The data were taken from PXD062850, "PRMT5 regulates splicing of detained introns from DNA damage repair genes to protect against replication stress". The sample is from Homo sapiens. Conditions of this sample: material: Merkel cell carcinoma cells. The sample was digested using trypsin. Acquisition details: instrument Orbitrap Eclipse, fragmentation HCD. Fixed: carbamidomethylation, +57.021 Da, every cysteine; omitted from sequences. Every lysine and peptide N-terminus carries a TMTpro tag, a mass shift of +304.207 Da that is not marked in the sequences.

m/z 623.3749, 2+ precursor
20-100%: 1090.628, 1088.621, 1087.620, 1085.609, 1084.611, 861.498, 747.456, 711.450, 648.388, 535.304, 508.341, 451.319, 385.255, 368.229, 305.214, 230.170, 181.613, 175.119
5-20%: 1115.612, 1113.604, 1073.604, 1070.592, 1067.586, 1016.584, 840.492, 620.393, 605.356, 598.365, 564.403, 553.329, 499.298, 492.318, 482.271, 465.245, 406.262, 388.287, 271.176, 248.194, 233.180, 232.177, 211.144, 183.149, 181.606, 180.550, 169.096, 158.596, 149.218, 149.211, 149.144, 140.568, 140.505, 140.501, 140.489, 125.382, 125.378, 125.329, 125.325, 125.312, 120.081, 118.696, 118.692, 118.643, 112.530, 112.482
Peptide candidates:
#1 TEIVNPLR [0.90]
Modifications: only the fixed ones
Theoretical neutral mass: 1244.7413 Da
Intensity explained: 30%
Bonds covered: 6 of 7
Species: Homo sapiens
Measured neutral mass: 1244.735 Da
Peak assignments:
175.119 y1
648.388 b3
368.229 y3-17
861.498 b5
747.456 b4
535.304 b2
385.255 y3
711.450 y6
305.214 intact tag
482.271 y4-17
620.393 a3
840.492 y7
598.365 y5
499.298 y4
406.262 b1
271.176 y2-17